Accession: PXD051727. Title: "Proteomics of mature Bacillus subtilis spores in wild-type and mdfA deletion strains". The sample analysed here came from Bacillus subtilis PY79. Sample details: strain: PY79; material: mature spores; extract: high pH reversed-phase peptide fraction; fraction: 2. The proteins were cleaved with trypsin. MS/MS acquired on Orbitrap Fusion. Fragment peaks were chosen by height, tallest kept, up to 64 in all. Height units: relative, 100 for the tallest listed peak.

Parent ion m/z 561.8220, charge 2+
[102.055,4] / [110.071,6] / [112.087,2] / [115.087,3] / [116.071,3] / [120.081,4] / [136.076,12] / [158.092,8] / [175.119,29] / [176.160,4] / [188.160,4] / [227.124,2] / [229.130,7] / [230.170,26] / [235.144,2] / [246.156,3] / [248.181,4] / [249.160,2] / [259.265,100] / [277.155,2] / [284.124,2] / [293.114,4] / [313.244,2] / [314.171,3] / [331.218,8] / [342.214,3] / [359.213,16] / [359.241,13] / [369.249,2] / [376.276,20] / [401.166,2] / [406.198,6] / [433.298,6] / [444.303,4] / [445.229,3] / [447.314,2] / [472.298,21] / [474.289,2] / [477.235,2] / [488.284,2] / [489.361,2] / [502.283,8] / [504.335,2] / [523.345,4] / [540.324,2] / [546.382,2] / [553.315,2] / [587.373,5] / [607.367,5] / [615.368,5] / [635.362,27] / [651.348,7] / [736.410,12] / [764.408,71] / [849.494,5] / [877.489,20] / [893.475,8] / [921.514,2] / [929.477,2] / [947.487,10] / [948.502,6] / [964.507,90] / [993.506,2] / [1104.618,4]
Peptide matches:
1) [TMT6plex]-ELYELAR, very strong
Chemical formula: C48[13C]4H84N11[15N]O15 | Precursor mass error: +1.0 ppm | Share of listed intensity explained: 49% | Bond coverage: 6 of 6 | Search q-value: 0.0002 | Protein: Transcription termination factor Rho (rho, Q03222) | Neutral mass: 1121.629 Da | Order taken from the database: none
Assigned peaks: immonium E at 102.055 | immonium R-NH3 at 112.087 | immonium Y at 136.076 | y1-NH3 at 158.092 | y1 at 175.119 | y2-NH3 at 229.130 | whole tag at 230.170 | y2 at 246.156 | ELA internal at 314.171 | a1 at 331.218 | y3-NH3 at 342.214 | b1 at 359.213 | y3 at 359.241 | LYE internal at 406.198 | a2 at 444.303 | b2 at 472.298 | YELA internal at 477.235 | y4 at 488.284 | precursor-NH3^2 at 553.315 | a3 at 607.367 | b3 at 635.362 | y5 at 651.348 | a4 at 736.410 | b4 at 764.408 | a5 at 849.494 | b5 at 877.489